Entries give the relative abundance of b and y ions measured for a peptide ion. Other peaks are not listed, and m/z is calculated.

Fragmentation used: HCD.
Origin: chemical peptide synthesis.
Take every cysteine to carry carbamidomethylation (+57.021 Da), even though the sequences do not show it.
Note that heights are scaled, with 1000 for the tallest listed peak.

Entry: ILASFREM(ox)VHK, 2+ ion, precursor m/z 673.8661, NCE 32
mz[227.175]=1000 [b2]
mz[284.172]=790 [y2]
mz[1063.560]=790 [b9]
mz[1120.557]=605 [y9]
mz[147.113]=526 [y1]
mz[600.813]=474 [b10(2+)]
mz[617.324]=421 [y10(2+)]
mz[560.782]=316 [y9(2+)]
mz[964.492]=237 [b8]
mz[1049.520]=237 [y8]
mz[1200.619]=237 [b10]
mz[530.276]=184 [y4]
mz[298.213]=158 [b3]
mz[817.457]=132 [b7]
mz[482.750]=105 [b8(2+)]
mz[525.263]=105 [y8(2+)]
mz[1233.641]=105 [y10]
mz[383.240]=79 [y3]
mz[962.488]=79 [y7]
mz[688.414]=53 [b6]
mz[815.419]=26 [y6]

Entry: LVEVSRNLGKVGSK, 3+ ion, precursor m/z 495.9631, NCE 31
mz[637.365]=1000 [y12(2+)]
mz[686.899]=230 [y13(2+)]
mz[572.844]=170 [y11(2+)]
mz[213.160]=130 [b2]
mz[147.113]=70 [y1]
mz[291.166]=70 [y3]
mz[523.309]=70 [y10(2+)]
mz[390.235]=40 [y4]
mz[234.145]=20 [y2]
mz[342.202]=20 [b3]
mz[548.827]=20 [b10(2+)]

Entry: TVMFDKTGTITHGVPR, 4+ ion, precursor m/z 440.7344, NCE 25
mz[520.605]=1000 [y14(3+)]
mz[476.925]=180 [y13(3+)]
mz[201.123]=140 [b2]
mz[641.349]=110 [y12(2+)]
mz[428.262]=90 [y4]
mz[519.788]=80 [y10(2+)]
mz[714.883]=80 [y13(2+)]
mz[283.164]=70 [y5(2+)]
mz[553.628]=70 [y15(3+)]
mz[440.715]=50 [b8(2+)]
mz[565.320]=50 [y5]
mz[469.264]=40 [y9(2+)]
mz[583.836]=40 [y11(2+)]
mz[333.688]=30 [y6(2+)]
mz[427.902]=30 [y12(3+)]
mz[666.368]=30 [y6]
mz[175.119]=20 [y1]
mz[272.172]=20 [y2]
mz[390.230]=10 [y7(2+)]